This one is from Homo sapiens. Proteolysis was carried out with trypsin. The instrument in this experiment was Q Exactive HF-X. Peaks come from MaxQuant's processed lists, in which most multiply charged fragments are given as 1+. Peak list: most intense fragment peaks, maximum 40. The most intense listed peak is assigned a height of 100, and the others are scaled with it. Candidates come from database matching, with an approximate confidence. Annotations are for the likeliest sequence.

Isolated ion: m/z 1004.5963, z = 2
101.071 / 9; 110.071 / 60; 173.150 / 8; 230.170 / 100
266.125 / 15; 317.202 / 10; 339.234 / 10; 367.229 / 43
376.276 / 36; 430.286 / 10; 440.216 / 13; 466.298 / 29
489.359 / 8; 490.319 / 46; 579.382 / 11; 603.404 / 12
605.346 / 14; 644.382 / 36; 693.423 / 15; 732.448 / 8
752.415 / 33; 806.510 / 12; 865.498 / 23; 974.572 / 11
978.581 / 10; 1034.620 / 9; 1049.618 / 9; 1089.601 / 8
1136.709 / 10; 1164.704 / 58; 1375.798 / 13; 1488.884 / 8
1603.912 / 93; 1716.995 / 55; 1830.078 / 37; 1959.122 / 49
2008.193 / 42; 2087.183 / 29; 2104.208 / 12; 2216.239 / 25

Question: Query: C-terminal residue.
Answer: Lysine (K)

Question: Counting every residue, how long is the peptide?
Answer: Number of residues: 13.

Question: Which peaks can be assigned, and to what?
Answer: 376.276 y1; 489.359 y2; 603.404 y3; 732.448 y4; 974.572 y6; 1089.601 y7; 367.229 b1; 466.298 b2; 579.382 b3; 693.423 b4; 806.510 b5; 1034.620 b7; 339.234 a1; 2008.193 p; 110.071 imm H; 230.170 whole tag

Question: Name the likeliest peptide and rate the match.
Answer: [+229.1629]-HVLNLLDEIENIK[+229.1629]
Confidence: confident, 99%
Close rivals: none found